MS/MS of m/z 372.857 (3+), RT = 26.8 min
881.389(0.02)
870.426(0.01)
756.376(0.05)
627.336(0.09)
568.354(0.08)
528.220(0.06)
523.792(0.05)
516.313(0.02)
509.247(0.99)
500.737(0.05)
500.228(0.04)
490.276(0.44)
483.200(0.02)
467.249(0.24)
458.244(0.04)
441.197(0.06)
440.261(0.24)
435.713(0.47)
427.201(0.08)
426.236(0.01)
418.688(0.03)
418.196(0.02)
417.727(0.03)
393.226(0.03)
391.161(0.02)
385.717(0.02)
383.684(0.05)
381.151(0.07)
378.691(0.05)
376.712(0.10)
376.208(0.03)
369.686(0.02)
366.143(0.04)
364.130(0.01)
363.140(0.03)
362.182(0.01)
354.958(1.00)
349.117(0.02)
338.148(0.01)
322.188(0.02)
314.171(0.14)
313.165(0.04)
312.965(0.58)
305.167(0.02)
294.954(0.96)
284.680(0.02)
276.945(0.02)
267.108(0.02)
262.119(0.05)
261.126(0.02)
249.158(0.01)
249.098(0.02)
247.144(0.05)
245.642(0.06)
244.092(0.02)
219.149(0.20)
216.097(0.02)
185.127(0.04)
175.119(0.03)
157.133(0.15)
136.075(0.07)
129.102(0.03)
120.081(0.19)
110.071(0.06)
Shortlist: {"VFNEHPAFR": "confident"}
Theoretical neutral mass: 1115.5512 Da; Share of listed intensity explained: 45%; Measured neutral mass: 1115.549 Da
Fragment annotation:
110.07 immonium H
120.08 immonium F
175.12 y1
216.10 int NE-CO
219.15 a2
244.09 int NE
245.64 y4^2
247.14 b2
249.10 int EH-H2O
262.12 int FN
267.11 int EH
314.17 y5^2
322.19 y2
363.14 int NEH-H2O
369.69 y6-H2O^2
378.69 y6^2
381.15 int NEH
391.16 int FNE
393.23 y3
427.20 y7-NH3^2
435.71 y7^2
490.28 y4
500.74 y8-NH3^2
509.25 y8^2
528.22 int FNEH
627.34 y5
756.38 y6
870.43 y7

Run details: Method used for fragmentation: HCD. No biological sample was used; the peptides were synthesised.